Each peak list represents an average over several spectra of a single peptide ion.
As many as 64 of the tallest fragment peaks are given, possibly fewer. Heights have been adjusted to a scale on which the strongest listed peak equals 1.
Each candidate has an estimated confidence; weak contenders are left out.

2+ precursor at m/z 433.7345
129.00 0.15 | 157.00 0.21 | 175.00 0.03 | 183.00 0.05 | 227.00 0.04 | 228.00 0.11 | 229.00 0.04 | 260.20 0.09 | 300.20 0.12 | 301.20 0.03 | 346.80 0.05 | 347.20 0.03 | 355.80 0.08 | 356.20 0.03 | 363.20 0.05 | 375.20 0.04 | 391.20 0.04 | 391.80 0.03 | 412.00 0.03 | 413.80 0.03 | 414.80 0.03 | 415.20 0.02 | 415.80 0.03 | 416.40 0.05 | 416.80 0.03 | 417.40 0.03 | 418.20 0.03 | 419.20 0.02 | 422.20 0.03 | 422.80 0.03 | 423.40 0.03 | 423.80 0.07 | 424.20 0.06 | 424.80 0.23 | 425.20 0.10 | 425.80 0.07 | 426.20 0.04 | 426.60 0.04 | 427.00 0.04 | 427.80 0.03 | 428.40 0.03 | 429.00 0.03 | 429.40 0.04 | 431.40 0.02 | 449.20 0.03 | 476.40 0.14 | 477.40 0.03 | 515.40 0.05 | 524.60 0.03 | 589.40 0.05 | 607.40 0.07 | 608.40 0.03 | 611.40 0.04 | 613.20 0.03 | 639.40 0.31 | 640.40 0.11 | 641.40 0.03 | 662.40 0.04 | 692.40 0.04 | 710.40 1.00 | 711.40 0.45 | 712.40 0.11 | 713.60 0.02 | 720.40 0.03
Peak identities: 260.20 -> y2 +IK, 375.20 -> y3 +D, 476.40 -> y4 +T, 639.40 -> y5 +Y, 710.40 -> y6 +A, 157.00 -> b2 +GV, 228.00 -> b3 +A, 391.20 -> b4 +Y, 607.40 -> b6 +TD, 720.40 -> b7 +I, 129.00 -> a2 or y1-18, 424.80 -> precursor-18(2+), 477.40 -> y4+i, 608.40 -> b6+i, 640.40 -> y5+i, 711.40 -> y6+i
ID: GVAYTDIK (prob. 99%)
Modified residues: none; Molecular formula: C39H63N9O13; Theoretical neutral mass: 865.4545 Da; Share of listed intensity explained: 60%; Bonds covered: 6 of 7; Protein's organism: Danio rerio; Order not shown by the fragments: G1-V2

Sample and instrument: The biological material was derived from Danio rerio. Peptides were fragmented with CID. Fragment tolerance: 0.5 m/z.